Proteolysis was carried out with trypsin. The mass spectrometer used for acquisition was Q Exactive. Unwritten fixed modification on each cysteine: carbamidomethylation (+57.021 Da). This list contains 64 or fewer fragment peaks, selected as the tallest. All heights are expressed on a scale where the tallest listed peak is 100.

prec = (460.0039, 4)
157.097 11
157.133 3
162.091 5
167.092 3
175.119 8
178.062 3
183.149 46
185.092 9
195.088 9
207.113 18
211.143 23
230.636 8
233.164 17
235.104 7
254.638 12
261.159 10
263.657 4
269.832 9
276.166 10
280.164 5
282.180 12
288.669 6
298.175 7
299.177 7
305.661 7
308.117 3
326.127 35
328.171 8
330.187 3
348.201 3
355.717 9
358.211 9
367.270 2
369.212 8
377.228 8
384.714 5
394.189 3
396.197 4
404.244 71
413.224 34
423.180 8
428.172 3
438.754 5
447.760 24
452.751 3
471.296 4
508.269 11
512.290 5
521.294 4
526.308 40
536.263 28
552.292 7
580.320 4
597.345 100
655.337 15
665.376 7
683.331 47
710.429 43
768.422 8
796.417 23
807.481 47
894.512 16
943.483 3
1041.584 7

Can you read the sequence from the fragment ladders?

The precursor sits at m/z 460.0039 with charge 4+, so the neutral mass is 1835.986 Da.

Beginning at water plus a proton (19.018), read the y ions from the C-terminus:
y1 175.119: +156.101 = R
y2 276.166: +101.047 = T
y3 413.224: +137.058 = H
y4 526.308: +113.084 = L/I
y5 597.345: +71.037 = A
y6 710.429: +113.084 = L/I
y7 807.481: +97.052 = P
y8 894.512: +87.031 = S
y9 1041.584: +147.072 = F
How far from the last y ion to MH+? 795.41 = a gap, not read here

Start at 1.007 (a proton) and follow the b series from the N-terminus:
b 326.127: +325.120 = a gap, not read here
b 423.180: +97.053 = P
b 536.263: +113.083 = L/I
b 683.331: +147.068 = F
b 796.417: +113.086 = L/I
b 943.483: +147.066 = F

Putting the steps together: [325.120]PLFLFSPLALHTR. This is not a full sequence. Leu and Ile weigh the same, so both are written L.

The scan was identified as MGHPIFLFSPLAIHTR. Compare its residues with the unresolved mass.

MGH weighs 325.121, for the gap of 325.120.
Its calculated mass is 1835.987 Da, and the precursor gives 1835.986.

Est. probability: 99%
Assigned peaks:
| m/z | ion |
|---|---|
| 175.119 | y1 |
| 276.166 | y2 |
| 413.224 | y3 |
| 526.308 | y4 |
| 263.657 | y4(2+) |
| 597.345 | y5 |
| 299.177 | y5(2+) |
| 710.429 | y6 |
| 355.717 | y6(2+) |
| 807.481 | y7 |
| 404.244 | y7(2+) |
| 269.832 | y7(3+) |
| 894.512 | y8 |
| 447.760 | y8(2+) |
| 1041.584 | y9 |
| 521.294 | y9(2+) |
| 326.127 | b3 |
| 423.180 | b4 |
| 536.263 | b5 |
| 683.331 | b6 |
| 796.417 | b7 |
| 943.483 | b8 |
| 396.197 | y3-17 |
| 580.320 | y5-17 |
| 438.754 | y8-18(2+) |
| 512.290 | y9-18(2+) |
| 308.117 | b3-18 |
| 508.269 | a5 |
| 655.337 | a6 |
| 768.422 | a7 |
| 157.097 | internal-SP-28 |
| 167.092 | internal-GH-28 |
| 183.149 | internal-PI-28 |
| 185.092 | internal-SP |
| 195.088 | internal-GH |
| 211.143 | internal-PI |
| 233.164 | internal-IF-28 |
| 261.159 | internal-IF |
| 280.164 | internal-SPL-18 |
| 282.180 | internal-PLA |
| 298.175 | internal-SPL |
| 348.201 | internal-HPI |
| 358.211 | internal-PIF |
| 369.212 | internal-SPLA |
| 471.296 | internal-PIFL |